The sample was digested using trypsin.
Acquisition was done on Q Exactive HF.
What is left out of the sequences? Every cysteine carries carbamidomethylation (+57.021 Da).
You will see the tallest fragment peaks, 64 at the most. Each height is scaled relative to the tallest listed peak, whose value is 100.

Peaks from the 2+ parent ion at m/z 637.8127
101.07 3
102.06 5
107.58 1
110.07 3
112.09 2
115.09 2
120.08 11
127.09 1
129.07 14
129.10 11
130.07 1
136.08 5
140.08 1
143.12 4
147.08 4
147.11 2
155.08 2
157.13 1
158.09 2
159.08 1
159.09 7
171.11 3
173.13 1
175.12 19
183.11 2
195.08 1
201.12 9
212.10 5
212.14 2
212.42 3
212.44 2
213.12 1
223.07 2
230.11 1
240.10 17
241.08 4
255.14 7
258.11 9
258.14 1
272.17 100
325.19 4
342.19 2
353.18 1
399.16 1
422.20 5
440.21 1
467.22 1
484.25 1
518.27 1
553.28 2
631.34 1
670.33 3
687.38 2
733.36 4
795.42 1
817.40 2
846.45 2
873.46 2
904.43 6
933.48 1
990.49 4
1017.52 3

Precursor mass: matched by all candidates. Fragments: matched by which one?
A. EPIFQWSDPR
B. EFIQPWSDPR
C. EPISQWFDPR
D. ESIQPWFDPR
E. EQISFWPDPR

E, EQISFWPDPR. Matched ions (b and y): 2 for A, 3 for B, 2 for C, 3 for D and 8 for E.

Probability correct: 0.99
Assigned peaks:
m/z 175.12: y1 +R
m/z 272.17: y2 +P
m/z 484.25: y4 +PD
m/z 670.33: y5 +W
m/z 817.40: y6 +F
m/z 904.43: y7 +S
m/z 1017.52: y8 +I
m/z 258.11: b2 +EQ
m/z 158.09: y1-NH3
m/z 255.14: y2-NH3
m/z 467.22: y4-NH3
m/z 240.10: b2-H2O
m/z 241.08: b2-NH3
m/z 353.18: b3-H2O
m/z 440.21: b4-H2O
m/z 102.06: a1
m/z 230.11: a2
m/z 173.13: int. IS-CO
m/z 183.11: int. IS-H2O
m/z 201.12: int. IS
m/z 399.16: int. WPD
m/z 101.07: imm(Q)
m/z 112.09: imm(R-NH3)
m/z 120.08: imm(F)
m/z 159.09: imm(W)